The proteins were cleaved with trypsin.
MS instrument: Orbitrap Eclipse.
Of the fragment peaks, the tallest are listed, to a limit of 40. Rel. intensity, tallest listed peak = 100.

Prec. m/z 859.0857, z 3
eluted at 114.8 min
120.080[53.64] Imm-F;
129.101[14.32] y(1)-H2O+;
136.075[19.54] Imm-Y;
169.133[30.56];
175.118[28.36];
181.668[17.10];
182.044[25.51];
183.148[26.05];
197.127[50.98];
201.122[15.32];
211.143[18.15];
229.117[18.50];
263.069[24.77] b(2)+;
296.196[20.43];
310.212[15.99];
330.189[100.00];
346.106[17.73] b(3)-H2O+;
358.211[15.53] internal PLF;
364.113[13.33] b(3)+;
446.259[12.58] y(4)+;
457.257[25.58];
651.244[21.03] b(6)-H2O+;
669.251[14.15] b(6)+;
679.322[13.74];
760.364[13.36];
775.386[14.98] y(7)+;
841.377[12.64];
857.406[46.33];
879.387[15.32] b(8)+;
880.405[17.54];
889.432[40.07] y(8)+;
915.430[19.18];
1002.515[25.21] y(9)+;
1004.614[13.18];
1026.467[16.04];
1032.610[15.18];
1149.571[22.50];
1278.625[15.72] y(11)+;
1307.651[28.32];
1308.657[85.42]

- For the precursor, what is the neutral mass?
  The neutral mass is 2574.235 Da, from (m/z − 1.00728) × 3.

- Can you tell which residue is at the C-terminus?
  K = lysine.

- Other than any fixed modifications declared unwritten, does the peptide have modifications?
  Yes, the peptide has oxidation on M2.

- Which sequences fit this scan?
  #1 DM[Oxidation]TYAAPLFVTAEFINNNTGEIK, probability 99%

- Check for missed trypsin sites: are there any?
  Zero.

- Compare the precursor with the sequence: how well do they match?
  With a calculated m/z of 859.0843, the error comes to +1.6 ppm.

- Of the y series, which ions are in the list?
  y4, y7, y8, y9 and y11.